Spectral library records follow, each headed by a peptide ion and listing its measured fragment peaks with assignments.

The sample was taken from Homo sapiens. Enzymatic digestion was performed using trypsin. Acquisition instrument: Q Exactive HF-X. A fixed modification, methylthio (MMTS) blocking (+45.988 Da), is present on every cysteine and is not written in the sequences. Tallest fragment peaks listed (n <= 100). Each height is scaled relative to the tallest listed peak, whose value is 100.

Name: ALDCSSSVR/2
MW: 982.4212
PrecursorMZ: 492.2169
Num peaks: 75
101.071 6
110.072 94
112.088 7 R-NH3 immonium
115.051 15
115.086 11
116.071 9
120.081 30
127.086 5
129.102 20
130.086 10
130.097 6
136.076 47
139.084 5
141.102 6
142.478 5
147.112 10
155.082 29
156.077 7
157.109 6 y1-H2O
157.133 92 a2
158.092 28 y1-NH3
166.061 14
169.097 11
169.133 20
173.128 52
175.119 100 y1
183.149 16
185.128 17 b2
201.123 22
206.092 6
217.095 7
223.156 8
226.986 59
228.112 10
229.092 15
234.122 9
237.033 7
251.149 7
255.145 9
257.159 6 y2-NH3
273.130 7
274.187 24 y2
278.150 8
284.101 9
300.156 8 b3
301.128 21
302.809 12
318.146 26
321.155 13
335.171 14
338.185 6
357.210 6
378.176 22
395.202 6
432.226 15
448.254 8 y4
458.200 8
474.246 12
475.229 88
482.488 6
521.286 27
535.282 20 y5
545.326 18
552.220 7
572.337 9
573.343 15
608.317 38
610.331 6
649.242 7
666.265 21 y6-H2O
684.281 40 y6
713.418 11
755.389 7
781.294 8 y7-H2O
799.307 63 y7
Confidence: high, 99%